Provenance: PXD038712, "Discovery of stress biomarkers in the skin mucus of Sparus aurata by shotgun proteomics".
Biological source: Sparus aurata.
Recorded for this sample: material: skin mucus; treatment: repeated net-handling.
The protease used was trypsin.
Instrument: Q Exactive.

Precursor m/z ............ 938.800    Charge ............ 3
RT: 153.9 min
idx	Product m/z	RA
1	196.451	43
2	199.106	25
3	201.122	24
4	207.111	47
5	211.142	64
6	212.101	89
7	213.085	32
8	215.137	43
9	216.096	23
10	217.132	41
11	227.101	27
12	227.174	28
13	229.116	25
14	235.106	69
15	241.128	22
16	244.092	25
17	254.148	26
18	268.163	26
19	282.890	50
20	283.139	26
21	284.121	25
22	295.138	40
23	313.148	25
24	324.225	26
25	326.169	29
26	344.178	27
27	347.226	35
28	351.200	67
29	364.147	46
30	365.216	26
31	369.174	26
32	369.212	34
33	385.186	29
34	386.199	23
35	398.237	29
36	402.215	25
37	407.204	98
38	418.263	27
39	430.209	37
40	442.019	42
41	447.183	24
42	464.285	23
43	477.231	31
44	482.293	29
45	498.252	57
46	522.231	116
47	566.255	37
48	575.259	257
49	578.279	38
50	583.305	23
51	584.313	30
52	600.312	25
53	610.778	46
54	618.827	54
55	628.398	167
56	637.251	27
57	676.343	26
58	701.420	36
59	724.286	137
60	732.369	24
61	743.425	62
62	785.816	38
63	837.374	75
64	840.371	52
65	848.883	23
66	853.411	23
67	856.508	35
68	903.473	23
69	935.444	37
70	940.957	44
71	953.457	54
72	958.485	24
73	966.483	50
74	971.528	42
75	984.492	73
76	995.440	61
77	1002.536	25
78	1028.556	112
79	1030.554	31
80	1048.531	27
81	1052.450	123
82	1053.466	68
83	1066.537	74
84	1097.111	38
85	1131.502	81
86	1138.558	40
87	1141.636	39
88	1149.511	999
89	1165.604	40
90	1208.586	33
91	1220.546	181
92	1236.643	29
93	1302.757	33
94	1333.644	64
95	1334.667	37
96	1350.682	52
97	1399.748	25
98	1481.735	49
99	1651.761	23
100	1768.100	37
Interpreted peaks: 407.204 = y3 | 522.231 = y4 | 637.251 = y5 | 724.286 = y6 | 837.374 = y7 | 995.440 = y9 | 1052.450 = y10 | 1149.511 = y11 | 575.259 = y11++ | 1220.546 = y12 | 610.778 = y12++ | 235.106 = b2 | 364.147 = b3 | 578.279 = b5 | 840.371 = b7 | 953.457 = b8 | 1066.537 = b9 | 1165.604 = b10 | 1236.643 = b11 | 1350.682 = b13 | 1481.735 = b14 | 1131.502 = y11-H2O | 566.255 = y11-H2O++ | 447.183 = b4-H2O | 935.444 = b8-H2O | 1048.531 = b9-H2O | 207.111 = a2 | 201.122 = internal LS | 212.101 = internal PGG | 215.137 = internal TL | 216.096 = internal GGT | 227.174 = internal IL | 229.116 = internal DI | 283.139 = internal APGG | 313.148 = internal PGGT | 326.169 = internal ETL-H2O | 344.178 = internal ETL | 477.231 = internal TLFD
Candidates:
#1 YAETLFDILVAGGMLAPGGTLSDDMTR, 90%
Mods: none
Explained intensity: 57%
Bonds covered: 19 of 26
Neutral mass: 2813.378 Da
Residues the ladder does not order: Y1-A2, T4-L5, F6-D7, G19-T20, M25-R27